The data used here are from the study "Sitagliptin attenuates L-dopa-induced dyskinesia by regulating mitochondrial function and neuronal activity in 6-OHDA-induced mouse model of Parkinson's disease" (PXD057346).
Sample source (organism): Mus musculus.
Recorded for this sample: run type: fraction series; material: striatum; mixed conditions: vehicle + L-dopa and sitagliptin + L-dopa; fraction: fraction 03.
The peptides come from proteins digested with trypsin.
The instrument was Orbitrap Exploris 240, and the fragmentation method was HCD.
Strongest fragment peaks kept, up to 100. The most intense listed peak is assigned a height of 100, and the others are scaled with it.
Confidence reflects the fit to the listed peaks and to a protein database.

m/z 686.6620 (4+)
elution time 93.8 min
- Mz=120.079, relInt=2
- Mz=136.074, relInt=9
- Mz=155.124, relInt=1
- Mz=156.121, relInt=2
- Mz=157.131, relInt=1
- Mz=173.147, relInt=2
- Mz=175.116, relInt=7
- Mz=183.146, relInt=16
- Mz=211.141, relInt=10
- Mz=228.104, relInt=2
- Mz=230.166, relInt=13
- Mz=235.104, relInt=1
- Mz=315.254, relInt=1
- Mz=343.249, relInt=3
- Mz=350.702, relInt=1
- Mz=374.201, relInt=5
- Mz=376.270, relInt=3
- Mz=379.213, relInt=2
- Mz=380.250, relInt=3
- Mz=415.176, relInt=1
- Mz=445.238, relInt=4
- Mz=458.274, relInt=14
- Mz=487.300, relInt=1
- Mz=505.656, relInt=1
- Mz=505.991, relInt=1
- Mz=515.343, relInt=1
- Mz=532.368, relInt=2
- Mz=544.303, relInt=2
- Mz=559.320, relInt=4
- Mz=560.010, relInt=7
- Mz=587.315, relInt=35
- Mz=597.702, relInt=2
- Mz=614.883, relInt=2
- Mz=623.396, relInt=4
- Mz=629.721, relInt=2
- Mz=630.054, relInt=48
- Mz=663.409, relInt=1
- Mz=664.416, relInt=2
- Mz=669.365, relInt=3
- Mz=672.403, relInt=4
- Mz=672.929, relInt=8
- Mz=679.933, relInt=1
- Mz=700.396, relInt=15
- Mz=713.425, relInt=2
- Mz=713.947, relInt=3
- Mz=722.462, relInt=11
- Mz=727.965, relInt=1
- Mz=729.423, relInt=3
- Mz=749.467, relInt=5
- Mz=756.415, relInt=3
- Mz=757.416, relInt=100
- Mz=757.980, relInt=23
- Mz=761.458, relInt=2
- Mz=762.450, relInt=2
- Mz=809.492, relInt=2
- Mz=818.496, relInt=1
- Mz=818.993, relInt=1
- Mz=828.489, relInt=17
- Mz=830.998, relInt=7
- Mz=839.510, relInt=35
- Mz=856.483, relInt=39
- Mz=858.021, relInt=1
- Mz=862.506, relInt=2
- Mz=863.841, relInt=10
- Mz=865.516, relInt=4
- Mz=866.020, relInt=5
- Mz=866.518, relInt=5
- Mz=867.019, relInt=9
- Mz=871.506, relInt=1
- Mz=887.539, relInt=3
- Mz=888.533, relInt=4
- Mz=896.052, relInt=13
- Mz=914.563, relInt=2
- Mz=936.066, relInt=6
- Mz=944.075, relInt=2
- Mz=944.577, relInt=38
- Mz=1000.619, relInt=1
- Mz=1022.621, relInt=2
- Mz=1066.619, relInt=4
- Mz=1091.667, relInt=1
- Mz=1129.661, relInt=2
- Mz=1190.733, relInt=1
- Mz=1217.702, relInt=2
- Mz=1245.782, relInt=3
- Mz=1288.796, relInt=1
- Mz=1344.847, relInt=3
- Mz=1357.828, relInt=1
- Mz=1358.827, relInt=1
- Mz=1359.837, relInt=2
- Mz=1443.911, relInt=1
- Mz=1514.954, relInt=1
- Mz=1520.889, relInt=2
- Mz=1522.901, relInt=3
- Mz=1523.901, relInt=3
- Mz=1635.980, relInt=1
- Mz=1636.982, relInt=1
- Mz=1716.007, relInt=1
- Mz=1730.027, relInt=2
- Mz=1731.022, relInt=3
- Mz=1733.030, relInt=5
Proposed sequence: (tmt)-LDELGVPLYAVVK(tmt)EQVK(tmt)R [almost certain]
Calculated monoisotopic mass: 2742.6616 Da
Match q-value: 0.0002
Species: Mus musculus
Marked peaks: immonium Y 136.074 | y1 175.116 | int PL-CO 183.146 | int PL 211.141 | intact tag 230.166 | int YA 235.104 | a1 315.254 | b1 343.249 | int PLY 374.201 | y4^2+ 380.250 | int DELG 415.176 | int PLYA 445.238 | b2 458.274 | int K(tmt)E 487.300 | y9^3+ 505.656 | y9^3+ iso1 505.991 | y2-NH3 515.343 | y2 532.368 | int PLYAV 544.303 | a3 559.320 | y10^3+ 560.010 | b3 587.315 | y11^3+ 597.702 | y6-NH3^2+ 614.883 | y6^2+ 623.396 | y12^3+ 630.054 | y7-NH3^2+ 664.416 | a4 672.403 | y7^2+ 672.929 | b4 700.396 | y8-NH3^2+ 713.947 | y8^2+ 722.462 | a5 729.423 | y9-NH3^2+ 749.467 | b5 757.416 | y9^2+ 757.980 | a6 828.489 | y10-NH3^2+ 830.998 | y10^2+ 839.510 | b6 856.483 | y5-NH3 871.506 | y11-NH3^2+ 887.539 | y5 888.533 | y11^2+ 896.052 | y12-NH3^2+ 936.066 | y12^2+ 944.577 | y14^2+ 1022.621 | b8 1066.619 | y6 1245.782 | y7 1344.847 | y8 1443.911 | y9 1514.954